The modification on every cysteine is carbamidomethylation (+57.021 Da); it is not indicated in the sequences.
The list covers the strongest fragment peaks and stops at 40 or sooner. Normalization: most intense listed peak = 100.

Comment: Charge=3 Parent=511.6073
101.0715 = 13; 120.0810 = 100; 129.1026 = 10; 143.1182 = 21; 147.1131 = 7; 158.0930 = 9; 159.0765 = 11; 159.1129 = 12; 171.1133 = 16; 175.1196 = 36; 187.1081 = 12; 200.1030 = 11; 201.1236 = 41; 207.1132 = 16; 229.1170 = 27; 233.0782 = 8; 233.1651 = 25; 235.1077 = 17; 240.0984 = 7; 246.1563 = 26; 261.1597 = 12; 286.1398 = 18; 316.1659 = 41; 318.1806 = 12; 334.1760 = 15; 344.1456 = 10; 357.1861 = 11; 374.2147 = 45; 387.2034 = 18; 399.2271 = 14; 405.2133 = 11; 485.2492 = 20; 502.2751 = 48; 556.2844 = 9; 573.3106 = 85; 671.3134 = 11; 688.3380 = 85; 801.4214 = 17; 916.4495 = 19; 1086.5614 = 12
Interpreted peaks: 101.0715 [imm(Q)], 120.0810 [imm(F)], 143.1182 [internal LG-CO], 158.0930 [y1-NH3], 159.1129 [a2], 171.1133 [internal LG], 175.1196 [y1], 187.1081 [b2], 200.1030 [internal AQ], 201.1236 [internal LD-CO], 207.1132 [internal SF-CO], 229.1170 [internal LD], 233.1651 [internal FL-CO], 235.1077 [internal SF], 246.1563 [y2], 261.1597 [internal FL], 286.1398 [internal GLD], 316.1659 [b3-H2O], 318.1806 [internal FLG], 334.1760 [b3], 344.1456 [internal DLD], 357.1861 [y3-NH3], 374.2147 [y3], 399.2271 [internal LGLD], 405.2133 [internal SFLG], 485.2492 [y4-NH3], 502.2751 [y4], 556.2844 [y5-NH3], 573.3106 [y5], 671.3134 [y6-NH3], 688.3380 [y6], 801.4214 [y7], 916.4495 [y8], 1086.5614 [y10]
Best candidate: VSFLGLDLDAQQAR, confident, 99%
Mass error: +0.4 ppm | Bonds covered: 11 of 13 | Source protein: Angiotensin-converting enzyme (ACE, P12821) | Position in protein: 1243-1256 | Protein's organism: Homo sapiens

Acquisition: The analysed material came from Homo sapiens. The digestion used trypsin. Precursor fragmentation: HCD.